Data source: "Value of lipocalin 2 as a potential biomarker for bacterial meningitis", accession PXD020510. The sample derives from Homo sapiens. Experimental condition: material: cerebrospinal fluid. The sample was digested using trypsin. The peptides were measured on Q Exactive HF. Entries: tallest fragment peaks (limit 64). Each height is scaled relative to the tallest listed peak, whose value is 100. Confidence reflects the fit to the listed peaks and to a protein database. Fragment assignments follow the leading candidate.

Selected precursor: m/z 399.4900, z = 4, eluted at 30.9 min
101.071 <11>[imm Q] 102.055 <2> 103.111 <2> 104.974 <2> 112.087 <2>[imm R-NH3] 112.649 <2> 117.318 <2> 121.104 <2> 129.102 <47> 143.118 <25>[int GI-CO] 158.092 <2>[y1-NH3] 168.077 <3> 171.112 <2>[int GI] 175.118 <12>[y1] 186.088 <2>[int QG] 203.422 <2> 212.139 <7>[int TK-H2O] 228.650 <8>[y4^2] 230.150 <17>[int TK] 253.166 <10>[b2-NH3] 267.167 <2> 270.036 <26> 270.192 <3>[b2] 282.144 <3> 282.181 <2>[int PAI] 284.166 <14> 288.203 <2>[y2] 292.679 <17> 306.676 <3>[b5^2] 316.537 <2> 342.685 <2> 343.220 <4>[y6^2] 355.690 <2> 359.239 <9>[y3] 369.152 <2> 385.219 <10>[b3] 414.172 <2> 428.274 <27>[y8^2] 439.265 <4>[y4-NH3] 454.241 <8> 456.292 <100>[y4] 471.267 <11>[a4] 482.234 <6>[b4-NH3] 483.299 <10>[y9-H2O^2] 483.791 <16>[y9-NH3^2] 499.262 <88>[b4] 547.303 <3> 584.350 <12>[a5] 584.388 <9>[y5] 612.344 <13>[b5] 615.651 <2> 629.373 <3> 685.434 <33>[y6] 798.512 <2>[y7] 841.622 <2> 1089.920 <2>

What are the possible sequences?
LRDNIQGITKPAIR (confidence 0.99)

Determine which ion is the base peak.
Identity of m/z 456.292: y4 - the last 4 residues (PAIR), charge 1+.